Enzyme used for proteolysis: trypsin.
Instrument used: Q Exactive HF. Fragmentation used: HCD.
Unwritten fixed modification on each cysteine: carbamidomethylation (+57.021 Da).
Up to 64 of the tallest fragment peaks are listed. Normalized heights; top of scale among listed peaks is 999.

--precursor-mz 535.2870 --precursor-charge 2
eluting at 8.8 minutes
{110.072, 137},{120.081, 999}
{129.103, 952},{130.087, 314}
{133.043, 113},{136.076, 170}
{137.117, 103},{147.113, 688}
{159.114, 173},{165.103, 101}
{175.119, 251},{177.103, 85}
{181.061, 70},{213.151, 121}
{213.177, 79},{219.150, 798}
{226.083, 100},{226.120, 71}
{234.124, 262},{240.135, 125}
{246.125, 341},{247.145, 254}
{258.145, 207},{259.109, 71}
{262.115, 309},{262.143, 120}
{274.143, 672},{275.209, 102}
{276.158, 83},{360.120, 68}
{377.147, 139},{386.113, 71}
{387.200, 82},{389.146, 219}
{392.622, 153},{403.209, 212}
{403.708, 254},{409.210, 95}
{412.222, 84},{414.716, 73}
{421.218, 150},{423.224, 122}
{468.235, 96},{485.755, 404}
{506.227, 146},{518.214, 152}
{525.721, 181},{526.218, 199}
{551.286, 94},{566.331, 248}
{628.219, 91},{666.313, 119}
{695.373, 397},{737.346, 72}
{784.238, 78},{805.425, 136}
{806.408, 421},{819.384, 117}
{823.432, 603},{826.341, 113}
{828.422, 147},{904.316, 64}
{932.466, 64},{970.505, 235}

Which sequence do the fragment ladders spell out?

Precursor (2+) at m/z 535.2870: neutral mass 1068.559 Da.

The y series goes from the C-terminus, and its starting value is water plus a proton (19.018):
y1 147.113: +128.095 = K
y2 275.209: +128.096 = K
y4 566.331: +291.122 = a gap that could be Q + Y
y5 695.373: +129.042 = E
y6 823.432: +128.059 = Q
y7 970.505: +147.073 = F
From the last y ion to the intact peptide (MH+): 99.06 = V

Reading, N- to C-terminus: VFQE(291.122 Da)KK (unresolved stretches are given as masses).

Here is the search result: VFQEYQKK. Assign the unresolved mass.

291.122: YQ, 291.122 by calculation
Peptide mass: 1068.560 Da (calculated).

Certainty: 99%
Fragment ions: immonium F (120.081), y1-H2O (129.103), a2 (219.150), y1 (147.113), y6 (823.432), y6-NH3 (806.408), y7 2+ (485.755), y5 (695.373), y1-NH3 (130.087), y6-NH3 2+ (403.708), b2 (247.145), y4 (566.331), y7 (970.505), immonium Y (136.076), y6-H2O (805.425), y2 (275.209), y6 2+ (412.222)
Likely co-fragmented peptide: QNCDQFEK [z=2] - y2 (276.158), y3 (423.224), y4 (551.286), y5 (666.313), y6 (826.341)